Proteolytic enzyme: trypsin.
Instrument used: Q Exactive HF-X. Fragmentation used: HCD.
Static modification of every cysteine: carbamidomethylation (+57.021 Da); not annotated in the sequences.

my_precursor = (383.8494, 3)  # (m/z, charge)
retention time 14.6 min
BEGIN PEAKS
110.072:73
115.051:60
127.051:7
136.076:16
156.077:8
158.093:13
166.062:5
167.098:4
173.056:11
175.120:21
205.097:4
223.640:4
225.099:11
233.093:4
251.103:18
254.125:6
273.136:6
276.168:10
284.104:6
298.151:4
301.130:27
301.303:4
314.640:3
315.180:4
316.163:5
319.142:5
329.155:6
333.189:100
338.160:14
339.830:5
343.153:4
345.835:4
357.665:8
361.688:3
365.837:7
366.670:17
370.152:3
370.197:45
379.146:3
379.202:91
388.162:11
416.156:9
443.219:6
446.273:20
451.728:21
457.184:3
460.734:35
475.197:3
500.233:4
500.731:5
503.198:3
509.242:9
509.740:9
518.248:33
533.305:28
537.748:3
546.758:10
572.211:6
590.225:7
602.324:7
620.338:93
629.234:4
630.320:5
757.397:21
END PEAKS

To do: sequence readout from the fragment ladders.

A precursor at m/z 383.8494 with charge 3+ means a neutral mass of 1148.526 Da.

y ladder as read from the C-terminus, with water plus a proton (19.018) as the base:
y1 175.120: +156.102 = R
y2 276.168: +101.048 = T
y3 333.189: +57.021 = G
y4 446.273: +113.084 = L/I
y5 533.305: +87.032 = S
y6 620.338: +87.033 = S
y7 757.397: +137.059 = H
Last y ion to MH+: 392.14 = an unassigned stretch

The steps fix (392.14 Da)HSSLGTR, where a mass stands for residues that they leave open. Each L may be isoleucine.

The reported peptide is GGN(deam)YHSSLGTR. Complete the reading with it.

GGN(deam)Y accounts for the 392.14 gap (calc. 392.133).
The peptide's calculated mass is 1148.521 Da.

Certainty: 0.99
Assigned peaks: y3 (333.189), y6 (620.338), y7++ (379.202), immonium H (110.072), b2 (115.051), y7-H2O++ (370.197), y8++ (460.734), y9++ (518.248), y5 (533.305), int YH (301.130), y1 (175.120), y7 (757.397), y8-H2O++ (451.728), y4 (446.273), immonium Y (136.076), y1-NH3 (158.093), int HS (225.099), int YHS (388.162), int GN(deam) (173.056), y2 (276.168), y10++ (546.758), int N(deam)YH (416.156), y9-NH3++ (509.740), y9-H2O++ (509.242), y6-H2O (602.324), int YH-CO (273.136), y3-NH3 (316.163), y4++ (223.640), y9+++ (345.835), y3-H2O (315.180), y3++ (167.098), int YHSS (475.197), int YHS-H2O (370.152), y10-H2O++ (537.748)